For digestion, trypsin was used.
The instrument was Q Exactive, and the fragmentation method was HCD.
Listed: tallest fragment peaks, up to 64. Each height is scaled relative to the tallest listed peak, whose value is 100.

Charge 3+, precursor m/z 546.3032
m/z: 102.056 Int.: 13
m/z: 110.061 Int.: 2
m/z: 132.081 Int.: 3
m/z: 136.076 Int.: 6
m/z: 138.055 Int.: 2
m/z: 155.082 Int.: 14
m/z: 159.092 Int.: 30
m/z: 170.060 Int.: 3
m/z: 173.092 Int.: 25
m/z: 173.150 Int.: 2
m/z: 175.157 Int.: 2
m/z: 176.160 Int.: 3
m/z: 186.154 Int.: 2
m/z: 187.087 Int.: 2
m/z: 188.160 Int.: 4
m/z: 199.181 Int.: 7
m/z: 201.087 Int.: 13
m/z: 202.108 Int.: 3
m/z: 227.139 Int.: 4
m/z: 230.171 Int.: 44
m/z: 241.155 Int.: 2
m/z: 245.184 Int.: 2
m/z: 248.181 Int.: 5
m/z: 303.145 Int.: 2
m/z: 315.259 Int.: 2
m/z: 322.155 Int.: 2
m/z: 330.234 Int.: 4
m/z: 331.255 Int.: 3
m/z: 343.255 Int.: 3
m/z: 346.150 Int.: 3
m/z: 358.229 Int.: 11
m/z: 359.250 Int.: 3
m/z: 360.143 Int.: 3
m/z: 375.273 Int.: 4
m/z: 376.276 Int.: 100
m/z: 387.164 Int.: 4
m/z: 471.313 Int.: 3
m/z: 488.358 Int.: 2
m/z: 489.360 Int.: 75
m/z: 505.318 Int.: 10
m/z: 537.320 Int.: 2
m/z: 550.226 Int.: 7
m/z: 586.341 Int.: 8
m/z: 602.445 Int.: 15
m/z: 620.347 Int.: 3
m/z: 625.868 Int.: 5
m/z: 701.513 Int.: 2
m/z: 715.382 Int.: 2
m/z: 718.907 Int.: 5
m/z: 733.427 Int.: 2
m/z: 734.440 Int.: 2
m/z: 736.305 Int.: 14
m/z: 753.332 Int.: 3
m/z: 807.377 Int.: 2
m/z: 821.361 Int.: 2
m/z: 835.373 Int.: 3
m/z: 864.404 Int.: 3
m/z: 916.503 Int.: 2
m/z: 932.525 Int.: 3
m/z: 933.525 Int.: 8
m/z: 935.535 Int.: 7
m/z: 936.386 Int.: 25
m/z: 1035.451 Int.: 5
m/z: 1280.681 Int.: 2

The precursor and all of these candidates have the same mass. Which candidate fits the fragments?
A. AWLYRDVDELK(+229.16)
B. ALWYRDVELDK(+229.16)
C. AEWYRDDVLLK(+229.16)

AEWYRDDVLLK(+229.16), labeled C.

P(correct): 99%
Fragment assignments:
376.276 y1 +K(+229.16)
489.360 y2 +L
245.184 y2++
602.445 y3 +L
701.513 y4 +V
625.868 y8++
718.907 y9++ +W
201.087 b2 +AE
387.164 b3 +W
550.226 b4 +Y
821.361 b6 +RD
936.386 b7 +D
1035.451 b8 +V
359.250 y1-NH3
173.092 a2
102.056 immonium E
136.076 immonium Y
159.092 immonium W
230.171 intact tag